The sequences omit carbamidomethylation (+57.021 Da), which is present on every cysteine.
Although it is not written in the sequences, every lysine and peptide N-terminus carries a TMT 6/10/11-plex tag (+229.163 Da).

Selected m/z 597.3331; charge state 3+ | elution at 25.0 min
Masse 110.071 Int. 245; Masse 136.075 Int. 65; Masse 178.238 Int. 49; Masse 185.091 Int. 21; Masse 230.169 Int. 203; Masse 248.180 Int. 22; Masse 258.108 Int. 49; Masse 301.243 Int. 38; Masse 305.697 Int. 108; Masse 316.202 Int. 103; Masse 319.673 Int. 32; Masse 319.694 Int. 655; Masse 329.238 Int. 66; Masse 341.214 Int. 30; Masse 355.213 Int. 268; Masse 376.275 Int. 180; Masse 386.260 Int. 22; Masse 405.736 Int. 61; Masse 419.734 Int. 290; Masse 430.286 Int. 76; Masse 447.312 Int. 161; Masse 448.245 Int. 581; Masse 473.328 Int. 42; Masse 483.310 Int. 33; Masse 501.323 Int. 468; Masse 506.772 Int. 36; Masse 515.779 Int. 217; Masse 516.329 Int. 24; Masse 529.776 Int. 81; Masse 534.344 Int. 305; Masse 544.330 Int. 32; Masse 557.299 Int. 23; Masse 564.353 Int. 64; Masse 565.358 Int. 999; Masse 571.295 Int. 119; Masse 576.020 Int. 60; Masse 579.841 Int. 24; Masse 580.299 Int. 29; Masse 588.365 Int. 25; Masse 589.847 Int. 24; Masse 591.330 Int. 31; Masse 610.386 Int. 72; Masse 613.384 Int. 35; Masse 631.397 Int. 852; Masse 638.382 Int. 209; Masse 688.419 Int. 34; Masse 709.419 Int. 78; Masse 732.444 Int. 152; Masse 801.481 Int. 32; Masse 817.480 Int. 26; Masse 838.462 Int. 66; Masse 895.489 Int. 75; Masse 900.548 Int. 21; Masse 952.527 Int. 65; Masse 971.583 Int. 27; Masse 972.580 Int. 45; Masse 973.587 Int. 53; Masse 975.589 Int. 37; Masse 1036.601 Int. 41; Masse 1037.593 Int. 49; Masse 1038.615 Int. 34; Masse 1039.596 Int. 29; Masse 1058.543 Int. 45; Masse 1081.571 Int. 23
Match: VTAHAEGYTPSAK
Match confidence: near certain
Formula: C74[13C]8H130N18[15N]2O24
Monoisotopic mass: 1788.9776 Da
Precursor error: -0.1 ppm
Bond coverage: 12 of 12
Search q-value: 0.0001
Source protein: AE binding protein 1 (AEBP1, A0ABI7XDB0)
Residues: 956-968
Precursor neutral mass: 1788.977 Da
Residues the ladder does not order: none
Marked peaks: 110.071 H immonium | 136.075 Y immonium | 185.091 int PS | 230.169 cleaved tag | 258.108 int AEG | 301.243 a1 | 316.202 y4++ | 319.694 b4++ | 329.238 b1 | 355.213 b5++ | 376.275 y1 | 419.734 b6++ | 430.286 b2 | 447.312 y2 | 448.245 b7++ | 473.328 a3 | 483.310 b3-H2O | 501.323 b3 | 516.329 y3-H2O | 529.776 b8++ | 534.344 y3 | 571.295 b9-H2O++ | 580.299 b9++ | 591.330 parent-H2O+++ | 610.386 a4 | 613.384 y4-H2O | 631.397 y4 | 638.382 b4 | 709.419 b5 | 732.444 y5 | 838.462 b6 | 895.489 b7 | 952.527 y7 | 1058.543 b8 | 1081.571 y8

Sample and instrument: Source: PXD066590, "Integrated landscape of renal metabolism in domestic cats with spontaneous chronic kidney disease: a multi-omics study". The sample under study is from Felis catus. Peptides were generated by digestion with trypsin. Analysis was carried out on Orbitrap Fusion Lumos.